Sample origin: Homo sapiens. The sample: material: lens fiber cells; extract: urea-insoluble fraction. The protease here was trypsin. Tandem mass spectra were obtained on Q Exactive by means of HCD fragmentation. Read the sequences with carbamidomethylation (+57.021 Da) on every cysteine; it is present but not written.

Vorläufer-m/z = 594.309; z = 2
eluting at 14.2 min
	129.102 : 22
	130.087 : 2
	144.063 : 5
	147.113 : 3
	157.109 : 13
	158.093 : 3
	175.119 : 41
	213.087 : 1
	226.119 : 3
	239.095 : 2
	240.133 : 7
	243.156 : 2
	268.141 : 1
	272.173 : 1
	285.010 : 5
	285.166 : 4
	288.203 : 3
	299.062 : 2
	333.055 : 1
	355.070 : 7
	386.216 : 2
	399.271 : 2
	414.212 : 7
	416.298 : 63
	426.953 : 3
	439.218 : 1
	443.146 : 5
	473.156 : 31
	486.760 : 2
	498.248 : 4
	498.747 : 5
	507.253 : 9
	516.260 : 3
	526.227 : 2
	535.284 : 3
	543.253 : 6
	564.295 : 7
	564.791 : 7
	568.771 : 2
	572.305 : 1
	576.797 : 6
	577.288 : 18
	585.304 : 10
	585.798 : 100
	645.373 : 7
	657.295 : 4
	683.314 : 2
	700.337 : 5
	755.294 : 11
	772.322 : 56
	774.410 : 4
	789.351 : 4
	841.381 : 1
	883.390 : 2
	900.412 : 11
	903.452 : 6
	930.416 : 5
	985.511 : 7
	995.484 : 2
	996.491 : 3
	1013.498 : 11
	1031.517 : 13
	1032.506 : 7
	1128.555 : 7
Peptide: RQEENDKLR 99%
Modified residues: none | Share of listed intensity explained: 69% | Bonds covered: 8 of 8 | Species: Homo sapiens
Assigned peaks: {"585.798": "precursor-NH3++", "416.298": "y3", "772.322": "b6", "175.119": "y1", "1031.517": "y8", "157.109": "y1-H2O", "755.294": "b6-NH3", "1013.498": "b8", "900.412": "b7", "585.304": "precursor-H2O++", "507.253": "b8++", "985.511": "a8", "414.212": "b3", "645.373": "y5", "903.452": "y7", "543.253": "b4", "498.747": "b8-NH3++", "498.248": "b8-H2O++", "774.410": "y6", "285.166": "b2", "657.295": "b5", "158.093": "y1-NH3", "288.203": "y2", "516.260": "y8++", "399.271": "y3-NH3", "386.216": "a3", "995.484": "b8-H2O", "526.227": "b4-NH3", "883.390": "b7-NH3", "268.141": "b2-NH3"}